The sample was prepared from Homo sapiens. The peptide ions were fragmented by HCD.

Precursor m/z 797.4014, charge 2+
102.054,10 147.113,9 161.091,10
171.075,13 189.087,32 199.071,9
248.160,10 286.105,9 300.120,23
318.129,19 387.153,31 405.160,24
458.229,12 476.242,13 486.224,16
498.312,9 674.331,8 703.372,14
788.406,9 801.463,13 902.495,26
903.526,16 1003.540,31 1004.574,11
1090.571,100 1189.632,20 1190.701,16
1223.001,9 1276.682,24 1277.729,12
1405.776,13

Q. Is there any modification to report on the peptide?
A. None.

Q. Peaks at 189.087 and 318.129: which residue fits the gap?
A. The peaks are 129.042 apart, matching glutamate (E) with residue mass 129.043.

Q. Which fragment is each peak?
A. 147.113: y1; 248.160: y2; 902.495: y8; 1003.540: y9; 1090.571: y10; 1189.632: y11; 1276.682: y12; 189.087: b2; 318.129: b3; 405.160: b4; 171.075: b2-H2O; 300.120: b3-H2O; 387.153: b4-H2O; 486.224: b5-H2O; 161.091: a2; 788.406: precursor-H2O++; 102.054: Imm-E

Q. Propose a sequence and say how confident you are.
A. TSESVSTTTTTHITK
Confidence: 99%

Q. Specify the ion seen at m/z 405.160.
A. The peak at m/z 405.160 comes from b4, that is, the first 4 residues (TSES), charge 1+.

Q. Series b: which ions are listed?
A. b2, b3 and b4.

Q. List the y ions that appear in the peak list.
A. y1, y2, y8, y9, y10, y11 and y12.

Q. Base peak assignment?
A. Ion y10 is the peak at m/z 1090.571: the last 10 residues (STTTTTHITK), charge 1+.